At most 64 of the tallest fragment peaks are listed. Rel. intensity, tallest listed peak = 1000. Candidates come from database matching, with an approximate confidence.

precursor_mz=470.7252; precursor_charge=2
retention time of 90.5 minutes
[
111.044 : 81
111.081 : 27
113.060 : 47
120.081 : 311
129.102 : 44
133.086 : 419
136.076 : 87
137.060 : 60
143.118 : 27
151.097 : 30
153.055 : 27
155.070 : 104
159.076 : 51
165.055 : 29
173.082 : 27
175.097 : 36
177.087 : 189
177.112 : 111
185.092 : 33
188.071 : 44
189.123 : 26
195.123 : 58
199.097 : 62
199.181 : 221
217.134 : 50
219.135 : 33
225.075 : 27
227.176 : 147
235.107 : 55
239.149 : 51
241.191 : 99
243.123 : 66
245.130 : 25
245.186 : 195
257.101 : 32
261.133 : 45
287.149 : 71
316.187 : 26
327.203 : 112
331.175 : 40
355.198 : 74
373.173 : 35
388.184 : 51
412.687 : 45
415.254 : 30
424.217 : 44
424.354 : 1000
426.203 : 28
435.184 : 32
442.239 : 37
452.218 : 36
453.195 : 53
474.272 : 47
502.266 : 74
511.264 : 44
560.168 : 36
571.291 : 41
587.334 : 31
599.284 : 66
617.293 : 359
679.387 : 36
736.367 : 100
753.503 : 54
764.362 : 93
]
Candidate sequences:
  FPSGIDFSA - 0.95
Modified residues: none | Elemental formula: C44H61N9O14 | Precursor error: +2.2 ppm | Explained intensity: 26% | Protein: YTH domain-containing family protein 2 (YTHDF2, Q9Y5A9) | Position in protein: 125-133 | Neutral mass: 939.436 Da | Residues the ladder does not order: F1-P2, S3-I5, S8-A9
Explained peaks: 177.087 [y2] | 245.130 [b2] | 502.266 [b5] | 617.293 [b6] | 764.362 [b7] | 159.076 [y2-H2O] | 599.284 [b6-H2O] | 217.134 [a2] | 474.272 [a5] | 736.367 [a7] | 355.198 [int. PSGI] | 373.173 [int. SGID] | 120.081 [imm F]

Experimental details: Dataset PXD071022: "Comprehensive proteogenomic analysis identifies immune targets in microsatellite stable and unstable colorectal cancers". Organism of origin: Homo sapiens. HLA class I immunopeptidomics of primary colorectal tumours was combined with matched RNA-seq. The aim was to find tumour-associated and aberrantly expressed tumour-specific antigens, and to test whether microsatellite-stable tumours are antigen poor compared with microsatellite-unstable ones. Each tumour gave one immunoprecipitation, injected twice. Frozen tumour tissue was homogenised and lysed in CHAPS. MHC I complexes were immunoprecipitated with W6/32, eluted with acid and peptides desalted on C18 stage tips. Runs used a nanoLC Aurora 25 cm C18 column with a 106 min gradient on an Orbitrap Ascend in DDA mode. Recorded for this sample: material: primary tumor tissue (colon); clinical group: colorectal adenocarcinoma; extract: HLA class I peptides (W6/32 immunoprecipitation). Enzyme field: none; sample not digested. Mass spectrometer used: Orbitrap Ascend.